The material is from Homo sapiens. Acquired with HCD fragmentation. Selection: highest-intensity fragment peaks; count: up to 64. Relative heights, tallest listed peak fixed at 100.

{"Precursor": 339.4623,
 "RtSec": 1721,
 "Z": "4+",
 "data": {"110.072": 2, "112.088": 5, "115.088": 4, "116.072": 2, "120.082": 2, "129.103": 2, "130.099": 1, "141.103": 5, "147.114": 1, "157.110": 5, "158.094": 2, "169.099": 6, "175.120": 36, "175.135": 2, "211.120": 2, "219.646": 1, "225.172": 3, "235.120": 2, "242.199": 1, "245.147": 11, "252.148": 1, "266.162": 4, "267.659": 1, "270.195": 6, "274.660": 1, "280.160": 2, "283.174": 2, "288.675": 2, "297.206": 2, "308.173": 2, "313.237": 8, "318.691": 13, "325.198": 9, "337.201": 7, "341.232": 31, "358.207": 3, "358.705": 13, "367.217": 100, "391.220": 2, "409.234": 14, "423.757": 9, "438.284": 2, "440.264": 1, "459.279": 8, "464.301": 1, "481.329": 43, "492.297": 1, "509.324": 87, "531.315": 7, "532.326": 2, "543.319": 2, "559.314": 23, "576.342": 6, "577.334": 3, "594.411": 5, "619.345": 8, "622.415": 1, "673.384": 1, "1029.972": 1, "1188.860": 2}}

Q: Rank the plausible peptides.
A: RLAPALPARPHR (0.99)

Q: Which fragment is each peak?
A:
367.217,y6++
509.324,b5
481.329,a5
175.120,y1
341.232,b3
559.314,int. PARPH
409.234,y3
358.705,y6-NH3++
318.691,y5++
245.147,y6+++
423.757,y7++
325.198,int. PAR
459.279,y8++
619.345,y5-NH3
313.237,a3
270.195,b2
169.099,int. AP
141.103,int. AP-CO
157.110,y1-H2O
112.088,imm(R-NH3)
235.120,int. PH
438.284,b4
158.094,y1-NH3
543.319,y10++
283.174,y4++
110.072,imm(H)
219.646,b4++
242.199,a2
492.297,b5-NH3
274.660,y4-NH3++

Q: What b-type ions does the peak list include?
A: b2, b3, b4 and b5.

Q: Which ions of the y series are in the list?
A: y1, y3, y4, y5, y6, y7, y8 and y10.

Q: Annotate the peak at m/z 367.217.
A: m/z 367.217, ion y6++, the last 6 residues (PARPHR), charge 2+.